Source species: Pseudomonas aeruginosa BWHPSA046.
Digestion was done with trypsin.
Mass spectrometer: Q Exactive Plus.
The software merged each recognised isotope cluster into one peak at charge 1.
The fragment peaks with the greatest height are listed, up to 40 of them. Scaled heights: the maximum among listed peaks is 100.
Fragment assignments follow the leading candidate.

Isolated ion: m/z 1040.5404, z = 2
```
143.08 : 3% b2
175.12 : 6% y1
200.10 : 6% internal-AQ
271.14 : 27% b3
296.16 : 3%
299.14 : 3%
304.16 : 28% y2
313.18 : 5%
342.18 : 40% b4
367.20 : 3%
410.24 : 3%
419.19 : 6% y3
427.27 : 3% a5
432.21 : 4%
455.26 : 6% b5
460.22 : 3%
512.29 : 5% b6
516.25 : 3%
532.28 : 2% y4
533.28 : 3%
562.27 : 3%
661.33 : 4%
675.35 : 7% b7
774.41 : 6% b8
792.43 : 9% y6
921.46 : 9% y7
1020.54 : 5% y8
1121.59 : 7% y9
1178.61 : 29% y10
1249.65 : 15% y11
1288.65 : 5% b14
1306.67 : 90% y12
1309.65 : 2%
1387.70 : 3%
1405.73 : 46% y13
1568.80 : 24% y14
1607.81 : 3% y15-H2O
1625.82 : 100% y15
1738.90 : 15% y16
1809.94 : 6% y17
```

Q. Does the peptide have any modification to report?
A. Negative.

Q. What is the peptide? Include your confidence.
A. AAQAIGYVGAGTVEFLLDER (0.99)

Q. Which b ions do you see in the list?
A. b2, b3, b4, b5, b6, b7, b8 and b14.

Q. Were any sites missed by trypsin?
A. Missed sites: 0.